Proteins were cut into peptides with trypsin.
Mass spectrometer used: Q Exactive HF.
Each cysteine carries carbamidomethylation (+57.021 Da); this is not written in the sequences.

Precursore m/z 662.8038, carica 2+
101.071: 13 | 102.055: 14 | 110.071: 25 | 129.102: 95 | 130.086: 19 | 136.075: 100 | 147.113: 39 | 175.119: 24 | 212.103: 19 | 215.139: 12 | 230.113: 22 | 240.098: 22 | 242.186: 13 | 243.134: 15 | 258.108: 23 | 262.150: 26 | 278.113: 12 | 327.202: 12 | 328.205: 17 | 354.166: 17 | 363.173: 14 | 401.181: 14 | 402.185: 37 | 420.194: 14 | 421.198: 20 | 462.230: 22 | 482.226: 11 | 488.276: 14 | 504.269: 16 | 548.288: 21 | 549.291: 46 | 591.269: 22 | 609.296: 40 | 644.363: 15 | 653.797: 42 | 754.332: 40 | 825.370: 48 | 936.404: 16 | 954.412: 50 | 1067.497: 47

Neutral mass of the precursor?
Subtract 1.00728 from the m/z and multiply the result by 2: 1323.593 Da.

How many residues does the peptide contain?
Residue count: 11.

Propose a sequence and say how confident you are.
* QEIEAYEAESR, probability 99%

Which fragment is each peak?
101.071 (a1), 102.055 (E immonium), 136.075 (Y immonium), 175.119 (y1), 215.139 (EI-28 internal), 230.113 (a2), 240.098 (b2-18), 243.134 (EI internal), 258.108 (b2), 262.150 (y2), 354.166 (b3-17), 462.230 (y4), 482.226 (b4-18), 591.269 (y5), 653.797 (prec-18^2), 754.332 (y6), 825.370 (y7), 936.404 (y8-18), 954.412 (y8), 1067.497 (y9)